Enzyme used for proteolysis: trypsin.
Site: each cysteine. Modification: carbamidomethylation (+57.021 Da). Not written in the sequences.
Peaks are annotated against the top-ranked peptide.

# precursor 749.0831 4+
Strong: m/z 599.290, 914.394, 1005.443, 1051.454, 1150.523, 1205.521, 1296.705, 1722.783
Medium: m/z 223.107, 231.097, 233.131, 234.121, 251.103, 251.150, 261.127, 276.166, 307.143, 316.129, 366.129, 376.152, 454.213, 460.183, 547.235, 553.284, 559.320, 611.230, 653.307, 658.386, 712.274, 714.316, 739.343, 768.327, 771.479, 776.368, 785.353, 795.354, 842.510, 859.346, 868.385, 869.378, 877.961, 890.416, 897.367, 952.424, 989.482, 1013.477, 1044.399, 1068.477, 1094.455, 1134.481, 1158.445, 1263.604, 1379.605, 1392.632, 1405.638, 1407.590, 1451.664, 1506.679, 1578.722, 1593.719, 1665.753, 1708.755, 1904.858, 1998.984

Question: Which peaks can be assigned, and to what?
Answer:
y9+	1051.45
y15+	1722.78
y5+	599.29
y8+	914.39
y10+	1150.52
y7+	785.35
y11+	1263.60
b8+	897.37
b7+	768.33
b2+	251.15
y2+	276.17
y14+	1665.75
b10+	1158.45
y13+	1578.72
a8+	869.38
y6+	714.32
b9+	1044.40
b7-NH3++	376.15
b5-H2O++	261.13
internal ET	231.10
internal GSWE	460.18
internal WE	316.13

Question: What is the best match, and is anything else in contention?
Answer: IHNSSNDEM[+15.9949]NLGSWELVHEADGHETR, 99%

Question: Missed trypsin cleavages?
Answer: No.

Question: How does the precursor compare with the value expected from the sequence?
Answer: The theoretical value, m/z 749.0824, yields a relative error of +0.9 ppm.

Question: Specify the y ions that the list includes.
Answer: y2, y5, y6, y7, y8, y9, y10, y11, y13, y14 and y15.